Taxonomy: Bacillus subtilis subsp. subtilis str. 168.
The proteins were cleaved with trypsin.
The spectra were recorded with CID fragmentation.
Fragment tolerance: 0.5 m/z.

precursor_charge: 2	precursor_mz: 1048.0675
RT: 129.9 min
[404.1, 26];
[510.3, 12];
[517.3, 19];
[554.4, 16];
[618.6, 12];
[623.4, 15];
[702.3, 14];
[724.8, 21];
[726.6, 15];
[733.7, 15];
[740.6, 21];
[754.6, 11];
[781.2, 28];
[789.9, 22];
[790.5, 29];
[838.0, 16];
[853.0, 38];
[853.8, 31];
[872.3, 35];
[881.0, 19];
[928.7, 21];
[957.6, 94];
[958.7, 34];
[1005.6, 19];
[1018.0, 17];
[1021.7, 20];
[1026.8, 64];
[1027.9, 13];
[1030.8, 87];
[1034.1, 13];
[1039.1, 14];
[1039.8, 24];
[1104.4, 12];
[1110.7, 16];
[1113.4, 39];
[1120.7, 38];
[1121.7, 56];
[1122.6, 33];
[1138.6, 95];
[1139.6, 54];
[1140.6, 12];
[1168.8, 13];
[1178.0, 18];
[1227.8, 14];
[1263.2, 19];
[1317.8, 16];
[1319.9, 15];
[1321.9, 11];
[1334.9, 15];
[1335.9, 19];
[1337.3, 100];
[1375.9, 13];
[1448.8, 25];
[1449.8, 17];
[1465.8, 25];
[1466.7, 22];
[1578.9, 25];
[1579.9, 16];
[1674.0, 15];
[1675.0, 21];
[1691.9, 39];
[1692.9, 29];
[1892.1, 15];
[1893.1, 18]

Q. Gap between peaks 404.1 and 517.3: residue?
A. The separation is 113.2, consistent with leucine or isoleucine (L/I) at residue mass 113.1.

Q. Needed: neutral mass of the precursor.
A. 2094.120 Da, obtained as 2 × (m/z − 1.00728).

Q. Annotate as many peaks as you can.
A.
mz,ion
404.1,y4
517.3,y5
702.3,b6-H2O
733.7,b12++
853.0,y15++
957.6,y9
958.7,y9 M+1
1039.1,p-H2O++
1138.6,b9
1139.6,b9 M+1
1334.9,b11
1375.9,y12
1465.8,b12
1466.7,b12 M+1
1578.9,b13
1579.9,b13 M+1
1675.0,b14-NH3
1691.9,b14
1692.9,b14 M+1
1892.1,b16
1893.1,b16 M+1

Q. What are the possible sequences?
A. QFDISERYVPVMLISIGK - confident, 99%

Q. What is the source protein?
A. Putative NAD(P)H nitroreductase YodC (yodC, P81102), residues 165 to 182.

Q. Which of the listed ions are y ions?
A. y4, y5, y9, y12 and y15.

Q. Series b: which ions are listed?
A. b9, b11, b12, b13, b14 and b16.